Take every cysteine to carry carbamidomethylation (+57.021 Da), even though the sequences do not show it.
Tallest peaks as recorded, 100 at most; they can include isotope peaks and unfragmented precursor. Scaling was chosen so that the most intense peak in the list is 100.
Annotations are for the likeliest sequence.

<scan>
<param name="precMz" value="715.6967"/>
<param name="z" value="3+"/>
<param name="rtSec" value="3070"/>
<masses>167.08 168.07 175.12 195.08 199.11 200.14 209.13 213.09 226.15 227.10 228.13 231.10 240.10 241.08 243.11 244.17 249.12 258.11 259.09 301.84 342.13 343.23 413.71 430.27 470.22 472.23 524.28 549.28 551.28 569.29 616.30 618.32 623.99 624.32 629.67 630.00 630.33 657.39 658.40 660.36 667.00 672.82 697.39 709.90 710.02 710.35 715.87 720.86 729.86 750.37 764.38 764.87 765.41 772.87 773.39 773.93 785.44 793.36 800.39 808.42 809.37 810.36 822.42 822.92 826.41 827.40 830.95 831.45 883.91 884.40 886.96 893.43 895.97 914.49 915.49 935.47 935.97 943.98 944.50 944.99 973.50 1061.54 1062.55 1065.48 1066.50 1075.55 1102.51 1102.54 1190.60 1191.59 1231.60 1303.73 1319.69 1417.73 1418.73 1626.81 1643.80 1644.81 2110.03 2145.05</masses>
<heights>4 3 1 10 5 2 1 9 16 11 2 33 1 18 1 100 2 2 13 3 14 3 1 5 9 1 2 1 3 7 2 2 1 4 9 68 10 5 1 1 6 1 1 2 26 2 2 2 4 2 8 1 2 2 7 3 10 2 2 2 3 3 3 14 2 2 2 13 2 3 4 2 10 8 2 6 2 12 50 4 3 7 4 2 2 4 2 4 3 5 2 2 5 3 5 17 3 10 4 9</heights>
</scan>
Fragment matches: y2-18 at 226.15 | a2 at 231.10 | b2-18 at 241.08 | y2 at 244.17 | b2 at 259.09 | internal-PED at 342.13 | y3 at 343.23 | y4 at 430.27 | internal-PEDK at 470.22 | internal-PEDKV at 569.29 | b10^2+ at 616.30 | y16^3+ at 629.67 | y6 at 657.39 | internal-PEDKVK at 697.39 | prec-17^3+ at 710.02 | prec-17^3+ isotope at 710.35 | y7 at 785.44 | b13-17^2+ at 793.36 | b7-18 at 809.37 | b7-17 at 810.36 | y14-17^2+ at 822.42 | y14^2+ at 830.95 | y15-17^2+ at 886.96 | b15-17^2+ at 893.43 | y8 at 914.49 | y8 isotope at 915.49 | y16-17^2+ at 935.47 | y16-17^2+ isotope at 935.97 | y16^2+ at 943.98 | y9 at 1061.54 | y9 isotope at 1062.55 | y10 at 1190.60 | b10 at 1231.60
Top hit: EEPEDKVKEFEQNLSVPK
Reliability: firm, 99%
Precursor error: +2.1 ppm | Share of listed intensity explained: 47% | Bond coverage: 10 of 17 | Protein: Dienelactone hydrolase domain-containing protein (SMACR_05023, A0A8S9A2Q1) | Residues: 273-290 | Observed mass: 2144.068 Da

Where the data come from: The specimen is from Sordaria macrospora. Sample conditions: strain: R19027 (wild type); genotype: wild type; genome: PRJNA391581; material: mycelium; time: 7 days; medium: BMM liquid medium; method: trypsin digestion, pH 8. The digesting enzyme was trypsin.